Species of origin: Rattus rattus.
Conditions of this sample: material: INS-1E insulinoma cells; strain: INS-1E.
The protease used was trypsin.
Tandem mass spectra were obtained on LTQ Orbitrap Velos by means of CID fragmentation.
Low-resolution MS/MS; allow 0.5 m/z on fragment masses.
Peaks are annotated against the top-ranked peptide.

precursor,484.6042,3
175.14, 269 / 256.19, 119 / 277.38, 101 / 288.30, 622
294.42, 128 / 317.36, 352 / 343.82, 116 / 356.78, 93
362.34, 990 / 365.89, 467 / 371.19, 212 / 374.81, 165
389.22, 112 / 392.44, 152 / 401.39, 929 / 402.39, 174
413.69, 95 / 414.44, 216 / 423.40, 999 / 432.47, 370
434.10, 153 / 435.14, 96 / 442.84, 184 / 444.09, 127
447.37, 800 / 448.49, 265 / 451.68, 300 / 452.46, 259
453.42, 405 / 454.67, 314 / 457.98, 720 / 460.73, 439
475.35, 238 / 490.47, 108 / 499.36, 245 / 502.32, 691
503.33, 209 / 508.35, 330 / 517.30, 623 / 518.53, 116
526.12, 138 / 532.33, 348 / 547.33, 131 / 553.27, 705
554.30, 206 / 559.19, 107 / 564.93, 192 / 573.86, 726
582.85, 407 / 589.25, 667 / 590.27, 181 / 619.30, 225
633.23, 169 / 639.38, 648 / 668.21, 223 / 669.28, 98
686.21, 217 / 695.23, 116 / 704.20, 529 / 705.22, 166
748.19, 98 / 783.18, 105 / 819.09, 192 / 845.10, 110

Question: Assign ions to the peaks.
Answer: {"175.14": "y1", "288.30": "y2", "362.34": "b1", "365.89": "b5-H2O^2", "374.81": "b5^2", "401.39": "y3", "402.39": "y3 isotope", "423.40": "b6-H2O^2", "432.47": "b6^2", "447.37": "a2", "460.73": "y8^2", "475.35": "b2", "502.32": "y4", "503.33": "y4 isotope", "517.30": "b8-H2O^2", "532.33": "b3", "573.86": "b9-H2O^2", "582.85": "b9^2", "589.25": "y5", "590.27": "y5 isotope", "633.23": "b4", "639.38": "b10^2"}

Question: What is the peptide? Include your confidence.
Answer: [iTRAQ8plex]-GLGTDDSTLIR
Reliability: 99%

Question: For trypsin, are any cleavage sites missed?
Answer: None present.

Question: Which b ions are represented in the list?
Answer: b1, b2, b3, b4, b5, b6, b9 and b10.

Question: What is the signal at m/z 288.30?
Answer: The signal at m/z 288.30 corresponds to y2, namely the last 2 residues (IR), charge 1+.

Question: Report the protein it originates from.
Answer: Annexin A4 (Anxa4, P55260, Rattus norvegicus), residues 260 to 270.